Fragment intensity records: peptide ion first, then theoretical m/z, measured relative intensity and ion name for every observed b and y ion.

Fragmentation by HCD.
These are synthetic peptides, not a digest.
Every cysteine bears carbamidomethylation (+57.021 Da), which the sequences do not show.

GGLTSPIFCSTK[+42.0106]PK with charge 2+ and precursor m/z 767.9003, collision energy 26
228.134	8 = b3
244.166	13 = y2
329.182	12 = b4
414.271	4 = y3
416.214	13 = b5
515.319	2 = y4
560.297	44 = y9^2+
602.351	6 = y5
603.813	17 = y10^2+
626.351	2 = b7
654.337	3 = y11^2+
762.381	13 = y6
773.419	2 = b8
909.450	24 = y7
1022.534	6 = y8
1119.587	100 = y9
1206.619	31 = y10
1291.635	2 = b12
1307.666	8 = y11

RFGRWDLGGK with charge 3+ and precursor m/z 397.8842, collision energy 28
147.113	13 = y1
204.134	8 = y2
259.153	8 = b4^2+
261.156	9 = y3
304.177	1 = b2
352.193	2 = b5^2+
361.198	8 = b3
374.240	17 = y4
409.706	88 = b6^2+
444.738	2 = y8^2+
466.248	10 = b7^2+
489.267	4 = y5
494.759	39 = b8^2+
517.299	1 = b4
518.272	5 = y9^2+
523.270	100 = b9^2+
675.346	2 = y6

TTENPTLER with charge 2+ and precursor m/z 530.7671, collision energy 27
203.103	50 = b2
304.162	10 = y2
308.177	18 = y5^2+
332.145	8 = b3
365.198	5 = y6^2+
417.246	7 = y3
429.719	5 = y7^2+
446.188	14 = b4
480.243	7 = y8^2+
518.293	8 = y4
615.346	100 = y5
729.389	48 = y6
858.432	59 = y7
959.479	4 = y8

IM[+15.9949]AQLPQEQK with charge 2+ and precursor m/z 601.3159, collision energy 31
147.113	4 = y1
261.127	33 = b2
275.171	5 = y2
332.164	10 = b3
404.214	5 = y3
460.222	15 = b4
532.273	5 = y4
544.774	5 = y9^2+
573.307	5 = b5
629.325	100 = y5
742.409	26 = y6
870.468	13 = y7
941.505	67 = y8
1088.541	5 = y9

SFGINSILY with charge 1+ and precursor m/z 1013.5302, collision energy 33
182.081	2 = y1
235.108	32 = b2
292.129	100 = b3
295.165	12 = y2
405.213	32 = b4
519.256	16 = b5
606.288	23 = b6
719.372	9 = b7
832.456	2 = b8

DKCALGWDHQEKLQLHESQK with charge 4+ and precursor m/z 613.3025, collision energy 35
147.113	100 = y1
244.129	52 = b2
275.171	11 = y2
314.656	19 = y5^2+
362.203	45 = y3
371.198	4 = y6^2+
404.160	33 = b3
475.197	16 = b4
491.246	40 = y4
491.769	3 = y8^2+
502.267	23 = y12^3+
540.609	4 = y13^3+
555.817	8 = y9^2+
588.281	9 = b5
602.636	4 = y14^3+
620.338	4 = y10^2+
621.643	23 = y15^3+
628.305	53 = y5
645.302	9 = b6
659.338	16 = y16^3+
670.788	4 = b11^2+
683.017	7 = y17^3+
684.367	11 = y11^2+
736.360	14 = y18^3+
741.389	27 = y6
752.897	28 = y12^2+
810.410	16 = y13^2+
831.382	7 = b7
869.448	15 = y7
903.450	6 = y14^2+
931.961	29 = y15^2+
980.478	6 = b16^2+
982.532	13 = y8
988.503	16 = y16^2+
1239.669	6 = y10

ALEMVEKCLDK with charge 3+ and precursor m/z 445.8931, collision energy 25
147.113	5 = y1
185.128	16 = b2
262.140	3 = y2
314.171	2 = b3
375.224	1 = y3
396.700	2 = y6^2+
446.234	12 = y7^2+
511.754	24 = y8^2+
535.254	5 = y4
576.275	100 = y9^2+
632.817	36 = y10^2+
663.349	6 = y5
792.392	10 = y6
891.460	9 = y7
1022.501	2 = y8